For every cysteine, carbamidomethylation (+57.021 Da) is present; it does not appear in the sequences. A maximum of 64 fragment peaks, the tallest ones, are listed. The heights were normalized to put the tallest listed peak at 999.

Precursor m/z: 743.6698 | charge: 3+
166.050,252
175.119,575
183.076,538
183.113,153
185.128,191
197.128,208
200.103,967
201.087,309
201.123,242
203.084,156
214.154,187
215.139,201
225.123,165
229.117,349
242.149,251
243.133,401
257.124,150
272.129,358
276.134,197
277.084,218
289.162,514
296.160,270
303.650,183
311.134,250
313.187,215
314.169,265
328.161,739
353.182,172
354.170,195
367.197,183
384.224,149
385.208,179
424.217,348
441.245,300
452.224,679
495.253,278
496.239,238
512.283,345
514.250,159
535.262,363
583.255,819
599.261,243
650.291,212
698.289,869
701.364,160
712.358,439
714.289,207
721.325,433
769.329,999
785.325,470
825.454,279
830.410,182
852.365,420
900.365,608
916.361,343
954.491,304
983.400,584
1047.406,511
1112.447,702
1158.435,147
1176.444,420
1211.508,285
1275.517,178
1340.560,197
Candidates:
* AQQLAAELEVEM(ox)MADMYNR | uncertain
* AQQLAAELEVEMM(ox)ADMYNR | uncertain
* AQQLAAELEVEMMADM(ox)YNR | outside chance
The fragments leave the site open.
Source protein: Mitochondrial import inner membrane translocase subunit Tim10 (TIMM10, P62072) | Position in protein: 6-24 | Taxon: Homo sapiens
Peaks accounted for (best match): 175.119 -> y(1)+, 289.162 -> y(2)+, 452.224 -> y(3)+, 698.289 -> y(5)+, 769.329 -> y(6)+, 900.365 -> y(7)+, 1047.406 -> y(8)+, 1176.444 -> y(9)+, 1275.517 -> y(10)+, 200.103 -> b(2)+, 328.161 -> b(3)+, 441.245 -> b(4)+, 512.283 -> b(5)+, 712.358 -> b(7)+, 825.454 -> b(8)+, 954.491 -> b(9)+, 983.400 -> y(8)-CH4SO+, 1112.447 -> y(9)-CH4SO+, 1158.435 -> y(9)-H2O+, 1340.560 -> y(11)-CH4SO+, 183.076 -> b(2)-NH3+, 311.134 -> b(3)-NH3+, 424.217 -> b(4)-NH3+, 495.253 -> b(5)-NH3+, 185.128 -> internal LA, 201.087 -> internal AE, 201.123 -> internal EV-CO, 203.084 -> internal MA, 214.154 -> internal QL-CO, 215.139 -> internal EL-CO, 225.123 -> internal EL-H2O, 229.117 -> internal EV, 242.149 -> internal QL, 243.133 -> internal EL, 257.124 -> internal QQ, 277.084 -> internal EM(ox), 296.160 -> internal AEL-H2O, 313.187 -> internal QLA, 314.169 -> internal AEL, 384.224 -> internal QLAA, 385.208 -> internal LAAE

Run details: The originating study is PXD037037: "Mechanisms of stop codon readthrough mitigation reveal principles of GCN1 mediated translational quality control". Organisms in this study: Caenorhabditis elegans and Homo sapiens. Protein digestion was performed with trypsin. Instrument: Q Exactive HF; fragmentation: HCD.